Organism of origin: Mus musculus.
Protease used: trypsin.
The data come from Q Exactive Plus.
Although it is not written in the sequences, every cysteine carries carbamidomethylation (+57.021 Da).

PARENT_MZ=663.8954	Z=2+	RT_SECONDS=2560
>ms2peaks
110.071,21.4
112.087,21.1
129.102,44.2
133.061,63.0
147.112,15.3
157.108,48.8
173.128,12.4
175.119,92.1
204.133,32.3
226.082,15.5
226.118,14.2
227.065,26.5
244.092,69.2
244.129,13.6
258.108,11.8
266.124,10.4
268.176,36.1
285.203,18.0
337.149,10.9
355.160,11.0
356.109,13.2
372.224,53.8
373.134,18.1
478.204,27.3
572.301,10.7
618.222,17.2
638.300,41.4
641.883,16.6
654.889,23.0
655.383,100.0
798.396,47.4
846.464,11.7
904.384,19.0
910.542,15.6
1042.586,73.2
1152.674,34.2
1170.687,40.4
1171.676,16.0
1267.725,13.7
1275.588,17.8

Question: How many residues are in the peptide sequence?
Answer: 11 residues.

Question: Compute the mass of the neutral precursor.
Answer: Result 1325.776 Da; calc: (m/z − 1.00728) × 2.

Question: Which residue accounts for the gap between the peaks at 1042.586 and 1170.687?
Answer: A difference of 128.101 is observed; it matches lysine (K), residue mass 128.095.

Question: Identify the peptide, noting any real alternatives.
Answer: RKPVLTSQLER
Confidence: 99%
Competing matches: n/a

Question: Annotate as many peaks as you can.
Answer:
- 655.38: precursor-NH3++
- 175.12: y1
- 1042.59: y9
- 157.11: y1-H2O
- 1170.69: y10
- 268.18: b2-NH3
- 1152.67: b10
- 654.89: precursor-H2O++
- 112.09: immonium R-NH3
- 285.20: b2
- 910.54: b8
- 846.46: y7